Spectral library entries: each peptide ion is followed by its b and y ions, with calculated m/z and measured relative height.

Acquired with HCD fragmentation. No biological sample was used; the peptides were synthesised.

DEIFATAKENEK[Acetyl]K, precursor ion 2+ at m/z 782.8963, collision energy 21
1418.680 [0.22] b12
1248.574 [0.57] b11
1207.632 [0.61] y10
1119.532 [0.07] b10
1060.563 [0.66] y9
1005.489 [0.22] b9
989.526 [0.79] y8
888.479 [0.57] y7
817.441 [0.40] y6
748.351 [0.07] b7
725.383 [0.75] y12++
689.346 [0.30] y5
677.314 [0.21] b6
660.862 [1.00] y11++
604.320 [1.00] y10++
576.266 [0.31] b5
560.304 [0.21] y4
530.785 [0.19] y9++
505.229 [0.24] b4
358.161 [0.59] b3
317.218 [0.70] y2
245.077 [0.37] b2
147.113 [0.22] y1

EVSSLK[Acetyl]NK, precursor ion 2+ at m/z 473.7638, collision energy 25
718.409 [1.00] y6
631.377 [0.36] y5
544.345 [0.33] y4
431.261 [0.47] y3
409.243 [0.02] y7++
359.708 [0.33] y6++
316.192 [0.08] y5++
261.156 [0.22] y2
229.118 [0.20] b2
147.113 [0.13] y1

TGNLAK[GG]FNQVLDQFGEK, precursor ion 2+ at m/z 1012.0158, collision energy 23
1566.791 [0.52] y12
1324.653 [1.00] y11
1177.585 [0.75] y10
960.490 [0.57] b8
935.483 [0.39] y8
932.981 [0.57] y15++
846.447 [0.64] b7
836.415 [0.74] y7
819.418 [0.37] y13++
723.331 [0.59] y6
699.378 [0.77] b6
608.304 [0.55] y5
480.245 [0.28] y4
457.241 [0.24] b5
386.203 [0.24] b4
333.177 [0.46] y3
273.119 [0.21] b3
147.113 [0.21] y1

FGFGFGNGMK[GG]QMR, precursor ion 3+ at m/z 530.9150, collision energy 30
1035.482 [0.80] y8
978.461 [0.33] y7
864.418 [0.76] y6
807.396 [0.31] y5
722.335 [0.46] y12++
693.824 [0.52] y11++
676.356 [0.90] y4
620.290 [0.96] y10++
591.779 [0.51] y9++
518.245 [0.29] y8++
489.734 [0.20] y7++
434.218 [0.66] y3
432.713 [0.19] y6++
409.187 [0.13] b4
352.166 [0.17] b3
306.159 [0.42] y2
205.097 [1.00] b2
175.119 [0.69] y1

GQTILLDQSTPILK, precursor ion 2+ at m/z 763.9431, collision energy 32
1341.799 [0.12] y12
1240.751 [0.15] y11
1127.667 [0.67] y10
1014.583 [0.69] y9
901.499 [0.64] y8
869.473 [0.02] b8
786.472 [0.22] y7
741.414 [0.01] b7
658.413 [0.19] y6
626.387 [0.03] b6
571.381 [0.16] y5
564.337 [0.03] y10++
513.303 [0.10] b5
470.334 [1.00] y4
400.219 [0.18] b4
373.281 [0.03] y3
287.135 [0.60] b3
260.197 [0.23] y2
186.087 [0.49] b2
147.113 [0.11] y1

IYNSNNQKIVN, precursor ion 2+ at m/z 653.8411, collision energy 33
1193.591 [0.09] y10
1174.621 [0.09] b10
1075.553 [0.43] b9
1030.528 [0.33] y9
962.469 [0.41] b8
916.485 [0.19] y8
834.374 [0.17] b7
829.453 [0.07] y7
715.410 [0.07] y6
706.315 [0.09] b6
601.367 [0.06] y5
592.273 [0.06] b5
538.280 [0.04] b9++
515.767 [0.06] y9++
481.738 [0.13] b8++
478.230 [0.06] b4
473.308 [0.22] y4
391.198 [0.19] b3
345.213 [0.02] y3
277.155 [0.70] b2
232.129 [0.56] y2
133.061 [1.00] y1

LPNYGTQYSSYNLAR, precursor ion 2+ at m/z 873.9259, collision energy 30
1633.760 [0.01] y14
1536.708 [0.32] y13
1422.665 [0.38] y12
1388.612 [0.01] b12
1259.601 [0.92] y11
1202.580 [0.35] y10
1101.532 [0.44] y9
1024.473 [0.01] b9
973.474 [0.71] y8
937.441 [0.05] b8
817.384 [1.00] y14++
810.410 [0.67] y7
774.378 [0.08] b7
768.857 [0.03] y13++
723.378 [0.26] y6
711.836 [0.08] y12++
646.320 [0.06] b6
636.346 [0.12] y5
545.272 [0.07] b5
488.250 [0.18] b4
473.283 [0.13] y4
359.240 [0.08] y3
325.187 [0.30] b3
246.156 [0.12] y2
211.144 [0.22] b2
175.119 [0.17] y1

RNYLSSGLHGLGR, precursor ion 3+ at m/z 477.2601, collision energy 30
996.559 [0.02] y10
891.468 [0.49] b8
883.474 [0.08] y9
796.442 [0.07] y8
778.384 [0.50] b7
721.363 [0.05] b6
652.389 [0.02] y6
637.336 [0.09] y12++
634.331 [0.07] b5
599.820 [0.03] b11++
580.315 [0.02] y11++
547.299 [0.08] b4
543.278 [0.08] b10++
539.305 [0.55] y5
514.767 [0.13] b9++
442.241 [0.05] y9++
434.215 [0.14] b3
402.246 [1.00] y4
398.725 [0.06] y8++
355.209 [0.05] y7++
345.224 [0.09] y3
326.698 [0.04] y6++
317.669 [0.03] b5++
274.153 [0.03] b4++
271.151 [0.04] b2
270.156 [0.91] y5++
232.140 [0.03] y2
175.119 [0.10] y1

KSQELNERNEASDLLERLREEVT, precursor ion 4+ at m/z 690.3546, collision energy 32
877.439 [1.00] y22+++
848.428 [0.29] y21+++
805.742 [0.14] y20+++
765.910 [0.07] y13++
762.728 [0.14] y19+++
751.348 [0.14] b13++
725.033 [0.07] y18+++
644.004 [0.07] y16+++
629.362 [0.43] y10++
451.756 [0.07] y7++
216.134 [0.04] b2
120.066 [0.04] y1